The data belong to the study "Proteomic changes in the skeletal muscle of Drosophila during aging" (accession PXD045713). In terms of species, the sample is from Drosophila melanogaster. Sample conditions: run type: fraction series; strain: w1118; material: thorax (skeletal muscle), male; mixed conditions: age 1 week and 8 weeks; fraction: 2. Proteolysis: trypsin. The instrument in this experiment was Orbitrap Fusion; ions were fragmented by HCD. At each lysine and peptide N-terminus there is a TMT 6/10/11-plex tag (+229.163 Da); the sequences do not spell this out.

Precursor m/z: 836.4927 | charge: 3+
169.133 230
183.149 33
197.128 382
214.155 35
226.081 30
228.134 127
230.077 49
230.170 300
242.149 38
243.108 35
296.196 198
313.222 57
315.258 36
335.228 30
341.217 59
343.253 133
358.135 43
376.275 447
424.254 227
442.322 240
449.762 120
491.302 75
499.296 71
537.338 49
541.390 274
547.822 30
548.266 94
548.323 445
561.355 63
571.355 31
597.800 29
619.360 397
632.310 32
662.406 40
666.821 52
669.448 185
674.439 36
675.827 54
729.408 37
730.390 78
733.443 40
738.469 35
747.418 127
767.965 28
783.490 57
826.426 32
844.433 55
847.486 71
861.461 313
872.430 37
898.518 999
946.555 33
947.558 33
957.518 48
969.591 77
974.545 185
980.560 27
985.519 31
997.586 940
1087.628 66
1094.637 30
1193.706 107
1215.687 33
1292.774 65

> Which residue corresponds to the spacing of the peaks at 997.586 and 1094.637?
Between the peaks lies a gap of 97.051, matching proline (P), for which the residue mass is 97.053.

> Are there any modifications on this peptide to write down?
None to report.

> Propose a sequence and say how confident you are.
LVVQNDVPVVQLLNQAGDK (0.99)

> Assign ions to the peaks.
169.13 int VP-CO, 197.13 int VP, 214.16 int QL-CO, 228.13 int VQ, 230.08 int ND, 230.17 cleaved tag, 242.15 int QL, 243.11 int QN, 296.20 int VPV, 315.26 a1, 341.22 int VQL, 343.25 b1, 358.14 int QND, 376.28 y1, 424.25 int PVVQ, 442.32 b2, 491.30 y2, 537.34 int PVVQL, 541.39 b3, 548.32 y3, 619.36 y4, 669.45 b4, 729.41 y5-H2O, 730.39 y5-NH3, 747.42 y5, 783.49 b5, 844.43 y6-NH3, 861.46 y6, 898.52 b6, 957.52 y7-NH3, 969.59 a7, 974.55 y7, 980.56 b7-NH3, 997.59 b7, 1087.63 y8, 1094.64 b8, 1193.71 b9, 1215.69 y9, 1292.77 b10